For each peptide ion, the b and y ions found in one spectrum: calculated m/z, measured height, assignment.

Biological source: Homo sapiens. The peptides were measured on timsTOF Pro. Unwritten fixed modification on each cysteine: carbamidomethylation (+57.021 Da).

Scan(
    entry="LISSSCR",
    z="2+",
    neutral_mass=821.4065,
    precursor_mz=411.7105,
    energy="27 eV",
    x=np.array([227.175, 335.150, 422.182, 509.214, 596.246, 709.330]),
    intensity=np.array([734, 530, 487, 401, 697, 999]),
    ann=["b2+", "y2+", "y3+", "y4+", "y5+", "y6+"]
)

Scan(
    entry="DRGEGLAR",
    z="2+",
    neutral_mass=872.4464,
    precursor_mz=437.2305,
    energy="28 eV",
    x=np.array([272.135, 458.199, 515.221, 545.304, 602.326, 628.305, 699.342]),
    intensity=np.array([627, 576, 999, 350, 802, 795, 656]),
    ann=["b2+", "b4+", "b5+", "y5+", "y6+", "b6+", "b7+"]
)

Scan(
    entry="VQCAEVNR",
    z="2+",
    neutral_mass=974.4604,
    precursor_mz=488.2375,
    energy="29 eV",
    x=np.array([289.162, 388.165, 388.230, 517.273, 588.310, 748.341, 876.399]),
    intensity=np.array([452, 617, 687, 999, 566, 999, 725]),
    ann=["y2+", "b3+", "y3+", "y4+", "y5+", "y6+", "y7+"]
)

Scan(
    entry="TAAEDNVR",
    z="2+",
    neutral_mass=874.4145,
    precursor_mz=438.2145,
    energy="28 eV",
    x=np.array([373.172, 503.257, 632.300, 701.310, 703.337, 774.374]),
    intensity=np.array([999, 576, 787, 559, 626, 762]),
    ann=["b4+", "y4+", "y5+", "b7+", "y6+", "y7+"]
)

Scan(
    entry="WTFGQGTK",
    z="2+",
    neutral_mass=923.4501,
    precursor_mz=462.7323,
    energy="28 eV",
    x=np.array([288.134, 305.182, 433.241, 490.262, 492.224, 637.330, 677.304, 738.378, 778.352]),
    intensity=np.array([442, 428, 409, 704, 542, 980, 409, 999, 266]),
    ann=["b2+", "y3+", "y4+", "y5+", "b4+", "y6+", "b6+", "y7+", "b7+"]
)

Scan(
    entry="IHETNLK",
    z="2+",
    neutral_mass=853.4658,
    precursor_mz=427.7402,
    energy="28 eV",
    x=np.array([251.150, 260.197, 374.240, 380.193, 475.287, 481.241, 595.283, 604.330, 708.367, 741.389]),
    intensity=np.array([320, 456, 169, 318, 636, 211, 225, 999, 382, 847]),
    ann=["b2+", "y2+", "y3+", "b3+", "y4+", "b4+", "b5+", "y5+", "b6+", "y6+"]
)

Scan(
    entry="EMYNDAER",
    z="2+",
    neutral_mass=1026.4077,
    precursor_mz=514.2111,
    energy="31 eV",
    x=np.array([375.199, 490.226, 604.269, 767.332, 898.372]),
    intensity=np.array([589, 618, 999, 853, 410]),
    ann=["y3+", "y4+", "y5+", "y6+", "y7+"]
)

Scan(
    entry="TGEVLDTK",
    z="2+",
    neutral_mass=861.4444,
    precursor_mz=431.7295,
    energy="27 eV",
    x=np.array([248.160, 363.187, 476.271, 575.340, 615.298, 704.383, 761.404]),
    intensity=np.array([411, 517, 588, 488, 282, 999, 740]),
    ann=["y2+", "y3+", "y4+", "y5+", "b6+", "y6+", "y7+"]
)

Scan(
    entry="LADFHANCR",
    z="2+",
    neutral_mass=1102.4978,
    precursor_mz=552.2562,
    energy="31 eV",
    x=np.array([449.193, 520.230, 584.283, 657.289, 804.357, 919.384, 990.421]),
    intensity=np.array([884, 566, 840, 699, 513, 742, 999]),
    ann=["y3+", "y4+", "b5+", "y5+", "y6+", "y7+", "y8+"]
)